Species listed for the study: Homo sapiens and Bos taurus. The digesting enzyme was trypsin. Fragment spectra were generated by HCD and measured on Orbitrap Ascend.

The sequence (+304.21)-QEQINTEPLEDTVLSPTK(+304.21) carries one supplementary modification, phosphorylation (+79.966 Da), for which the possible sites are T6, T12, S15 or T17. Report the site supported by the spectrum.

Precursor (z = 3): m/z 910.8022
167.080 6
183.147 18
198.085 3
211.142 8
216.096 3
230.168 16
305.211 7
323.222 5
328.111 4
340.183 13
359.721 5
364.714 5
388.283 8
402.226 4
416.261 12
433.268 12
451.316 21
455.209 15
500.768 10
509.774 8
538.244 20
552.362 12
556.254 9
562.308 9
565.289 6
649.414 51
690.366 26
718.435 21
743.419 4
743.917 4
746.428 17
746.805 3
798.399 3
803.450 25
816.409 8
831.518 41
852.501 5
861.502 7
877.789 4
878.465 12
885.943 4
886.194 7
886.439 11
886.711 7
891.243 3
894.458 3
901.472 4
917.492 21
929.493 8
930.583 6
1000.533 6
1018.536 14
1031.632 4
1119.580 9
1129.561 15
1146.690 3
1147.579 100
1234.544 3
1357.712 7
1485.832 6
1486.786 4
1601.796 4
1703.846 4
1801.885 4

Supporting ion data: y2 at 552.362 and y3 at 649.414. Fit: S15, not T17. Localization to S15 is in line with y4 at 816.409, y5 at 929.493 and b13 at 1801.885; localization to T12 is not. For y5 at 929.493, b6 at 1018.536 and b7 at 1147.579, S15 gives a match and placement on T6 gives none. Localized to S15: (+304.21)-QEQINTEPLEDTVLS(+79.97)PTK(+304.21).

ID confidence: 0.99
Fragment ions: 183.147 internal PL-CO | 198.085 internal NT-H2O | 211.142 internal PL | 216.096 internal NT | 305.211 whole tag | 340.183 internal EPL | 359.721 y4-H3PO4++ | 416.261 y5-H3PO4++ | 433.268 b1 | 451.316 y1 | 455.209 internal PLED | 552.362 y2 | 556.254 internal PLEDT | 562.308 b2 | 649.414 y3 | 690.366 b3 | 718.435 y4-H3PO4 | 743.419 y11-H3PO4++ | 743.917 y11-H3PO4++ M+1 | 798.399 y4-H2O | 803.450 b4 | 816.409 y4 | 831.518 y5-H3PO4 | 917.492 b5 | 929.493 y5 | 930.583 y6-H3PO4 | 1000.533 b6-H2O | 1018.536 b6 | 1031.632 y7-H3PO4 | 1119.580 a7 | 1129.561 b7-H2O | 1147.579 b7 | 1357.712 b9 | 1485.832 y11-H3PO4 | 1801.885 b13